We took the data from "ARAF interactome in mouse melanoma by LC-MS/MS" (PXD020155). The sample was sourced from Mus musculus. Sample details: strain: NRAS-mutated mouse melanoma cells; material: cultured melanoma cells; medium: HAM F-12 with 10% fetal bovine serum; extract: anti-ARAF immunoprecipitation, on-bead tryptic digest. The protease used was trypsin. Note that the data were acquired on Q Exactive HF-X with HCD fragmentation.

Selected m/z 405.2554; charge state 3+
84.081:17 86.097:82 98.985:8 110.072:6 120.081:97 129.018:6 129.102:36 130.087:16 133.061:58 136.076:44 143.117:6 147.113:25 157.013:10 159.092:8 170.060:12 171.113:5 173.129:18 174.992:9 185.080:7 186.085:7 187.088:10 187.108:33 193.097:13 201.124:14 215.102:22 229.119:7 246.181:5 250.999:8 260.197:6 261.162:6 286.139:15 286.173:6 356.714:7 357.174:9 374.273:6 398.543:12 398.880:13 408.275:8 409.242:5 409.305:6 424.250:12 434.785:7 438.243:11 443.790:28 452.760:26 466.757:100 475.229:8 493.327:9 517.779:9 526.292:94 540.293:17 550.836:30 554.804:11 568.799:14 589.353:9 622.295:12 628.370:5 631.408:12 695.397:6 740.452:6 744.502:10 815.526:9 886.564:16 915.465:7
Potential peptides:
  IDVAAIKEKVK - 0.99
Molecular formula: C55H100N14O16
Monoisotopic mass: 1212.7442 Da
Explained intensity: 31%
Cleavages seen: 9 of 10
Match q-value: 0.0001
Protein match: KRR1 small subunit processome component homolog (Krr1, Q8BGA5)
Organism: Mus musculus
Fragment assignments:
m/z 84.081: imm(K-NH3)
m/z 86.097: imm(L/I)
m/z 129.102: y1-H2O
m/z 130.087: y1-NH3
m/z 147.113: y1
m/z 201.124: a2
m/z 229.119: b2
m/z 246.181: y2
m/z 286.139: int. DVA
m/z 357.174: int. DVAA
m/z 374.273: y3
m/z 408.275: y7++
m/z 434.785: y8-H2O++
m/z 443.790: y8++
m/z 493.327: y9++
m/z 550.836: y10++
m/z 631.408: y5
m/z 744.502: y6
m/z 815.526: y7
m/z 886.564: y8